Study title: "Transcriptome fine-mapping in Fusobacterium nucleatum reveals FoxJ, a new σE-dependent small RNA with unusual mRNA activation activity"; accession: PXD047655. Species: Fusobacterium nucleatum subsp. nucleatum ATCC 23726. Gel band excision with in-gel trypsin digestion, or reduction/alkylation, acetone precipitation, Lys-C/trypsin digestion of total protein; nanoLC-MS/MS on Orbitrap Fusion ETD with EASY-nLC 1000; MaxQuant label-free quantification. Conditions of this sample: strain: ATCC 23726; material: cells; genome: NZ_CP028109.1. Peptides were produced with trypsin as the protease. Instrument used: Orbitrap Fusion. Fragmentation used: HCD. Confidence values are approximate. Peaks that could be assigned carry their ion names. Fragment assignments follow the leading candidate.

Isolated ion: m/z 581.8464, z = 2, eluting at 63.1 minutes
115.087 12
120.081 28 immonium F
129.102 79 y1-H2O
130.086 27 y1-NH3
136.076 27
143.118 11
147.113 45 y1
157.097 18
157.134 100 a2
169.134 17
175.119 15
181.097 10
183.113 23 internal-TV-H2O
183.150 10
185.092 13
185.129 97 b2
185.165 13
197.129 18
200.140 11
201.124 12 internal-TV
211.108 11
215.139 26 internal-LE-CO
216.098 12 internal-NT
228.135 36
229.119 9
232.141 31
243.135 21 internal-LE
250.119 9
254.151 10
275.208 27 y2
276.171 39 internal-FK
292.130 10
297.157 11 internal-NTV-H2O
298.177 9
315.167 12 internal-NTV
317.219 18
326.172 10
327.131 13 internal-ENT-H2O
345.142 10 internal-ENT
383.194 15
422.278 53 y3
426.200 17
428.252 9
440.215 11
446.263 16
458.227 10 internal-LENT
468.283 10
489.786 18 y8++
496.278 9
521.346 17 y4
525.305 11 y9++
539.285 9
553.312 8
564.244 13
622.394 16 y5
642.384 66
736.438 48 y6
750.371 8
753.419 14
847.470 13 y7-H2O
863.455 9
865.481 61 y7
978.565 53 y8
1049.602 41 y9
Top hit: IALENTVFKK, firm, 99%
Molecular formula: C54H91N13O15
Calculated mass: 1161.6758 Da
Bond coverage: 9 of 9
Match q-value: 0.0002
Species: Fusobacterium nucleatum
Observed mass: 1161.678 Da